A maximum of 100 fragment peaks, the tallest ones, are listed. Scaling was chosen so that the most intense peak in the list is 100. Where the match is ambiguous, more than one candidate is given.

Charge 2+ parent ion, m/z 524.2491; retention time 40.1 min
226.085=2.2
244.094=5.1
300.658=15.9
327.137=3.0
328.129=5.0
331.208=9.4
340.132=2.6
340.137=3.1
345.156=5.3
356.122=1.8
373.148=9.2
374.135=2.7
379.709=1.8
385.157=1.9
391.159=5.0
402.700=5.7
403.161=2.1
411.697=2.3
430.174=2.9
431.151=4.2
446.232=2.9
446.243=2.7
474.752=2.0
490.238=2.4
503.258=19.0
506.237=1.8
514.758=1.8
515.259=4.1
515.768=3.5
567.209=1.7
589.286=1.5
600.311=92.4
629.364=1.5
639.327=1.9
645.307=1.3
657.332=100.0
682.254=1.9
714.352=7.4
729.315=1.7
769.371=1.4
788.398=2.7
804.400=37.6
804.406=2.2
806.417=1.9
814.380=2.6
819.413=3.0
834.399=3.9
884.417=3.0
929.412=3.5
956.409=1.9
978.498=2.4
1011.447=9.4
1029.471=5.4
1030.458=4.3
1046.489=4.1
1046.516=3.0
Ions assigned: 331.208 = y(3) +VGR | 446.232 = y(4) +D | 503.258 = y(5) +G | 600.311 = y(6) +P | 300.658 = y(6) 2+ | 657.332 = y(7) +G | 804.400 = y(8) +F | 402.700 = y(8) 2+ | 244.094 = b(2) +EN | 391.159 = b(3) +F | 639.327 = y(7)-H2O | 226.085 = b(2)-H2O | 373.148 = b(3)-H2O | 374.135 = b(3)-NH3 | 430.174 = b(4)-H2O | 431.151 = b(4)-NH3
Putative IDs:
* ENFGPGDVGR (99%)
Modified residues: none; Chemical formula: C44H66N14O16; Theoretical neutral mass: 1046.4781 Da; Precursor mass error: +5.3 ppm; Share of listed intensity explained: 73%; Cleavages seen: 6 of 9; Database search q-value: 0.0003; Observed mass: 1046.484 Da; Order not fixed by the main ion series: E1-N2, V8-R10

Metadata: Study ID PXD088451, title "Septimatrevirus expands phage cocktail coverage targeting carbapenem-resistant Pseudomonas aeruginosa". Protein digestion was performed with trypsin. MS used: timsTOF HT.